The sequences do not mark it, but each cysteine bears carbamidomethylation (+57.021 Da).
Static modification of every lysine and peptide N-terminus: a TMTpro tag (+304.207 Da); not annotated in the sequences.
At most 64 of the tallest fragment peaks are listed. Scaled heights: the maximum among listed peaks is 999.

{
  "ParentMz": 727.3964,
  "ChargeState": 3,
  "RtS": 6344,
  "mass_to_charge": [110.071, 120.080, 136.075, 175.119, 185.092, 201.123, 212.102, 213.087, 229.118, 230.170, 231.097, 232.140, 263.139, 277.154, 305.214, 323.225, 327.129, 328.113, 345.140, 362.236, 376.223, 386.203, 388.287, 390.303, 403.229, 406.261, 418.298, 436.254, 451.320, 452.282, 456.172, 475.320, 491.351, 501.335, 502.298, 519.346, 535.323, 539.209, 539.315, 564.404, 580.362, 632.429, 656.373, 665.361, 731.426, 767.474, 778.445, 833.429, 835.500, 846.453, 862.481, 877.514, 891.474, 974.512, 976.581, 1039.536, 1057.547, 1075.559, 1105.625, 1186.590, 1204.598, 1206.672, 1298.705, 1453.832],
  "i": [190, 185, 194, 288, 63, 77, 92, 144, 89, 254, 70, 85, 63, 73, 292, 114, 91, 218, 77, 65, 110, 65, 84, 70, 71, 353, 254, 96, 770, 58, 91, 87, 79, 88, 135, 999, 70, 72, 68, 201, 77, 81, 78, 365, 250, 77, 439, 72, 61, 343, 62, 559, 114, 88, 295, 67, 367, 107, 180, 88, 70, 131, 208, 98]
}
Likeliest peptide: TLPDDQTEVVIYVVER, 99%
Calculated mass: 2179.1697 Da
Share of listed intensity explained: 65%
Bonds covered: 13 of 15
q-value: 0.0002
Source protein: Nuclear pore complex protein Nup54 (Nup54, Q8BTS4)
Residues: 235-250
Species: Mus musculus
Observed mass: 2179.167 Da
Residues the ladder does not order: P3-D4, V14-E15
Identified fragments:
m/z 175.119: y1
m/z 403.229: y3
m/z 502.298: y4
m/z 665.361: y5
m/z 778.445: y6
m/z 877.514: y7
m/z 976.581: y8
m/z 1105.625: y9
m/z 1206.672: y10
m/z 406.261: b1
m/z 519.346: b2
m/z 731.426: b4
m/z 846.453: b5
m/z 974.512: b6
m/z 1075.559: b7
m/z 1204.598: b8
m/z 386.203: y3-NH3
m/z 501.335: b2-H2O
m/z 1057.547: b7-H2O
m/z 1186.590: b8-H2O
m/z 491.351: a2
m/z 185.092: internal PD-CO
m/z 201.123: internal EV-CO
m/z 213.087: internal PD
m/z 229.118: internal EV
m/z 231.097: internal TE
m/z 263.139: internal YV
m/z 277.154: internal IY
m/z 327.129: internal DQT-H2O
m/z 328.113: internal PDD
m/z 345.140: internal DQT
m/z 376.223: internal VIY
m/z 456.172: internal PDDQ
m/z 136.075: imm. Y
m/z 305.214: cleaved tag

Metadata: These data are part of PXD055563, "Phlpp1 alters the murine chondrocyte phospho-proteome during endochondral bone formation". The analysed material came from Mus musculus. Recorded for this sample: material: chondrocytes; extract: total protein (unenriched); fraction: 05. The peptides result from digestion with trypsin. Spectra from Orbitrap Fusion Lumos.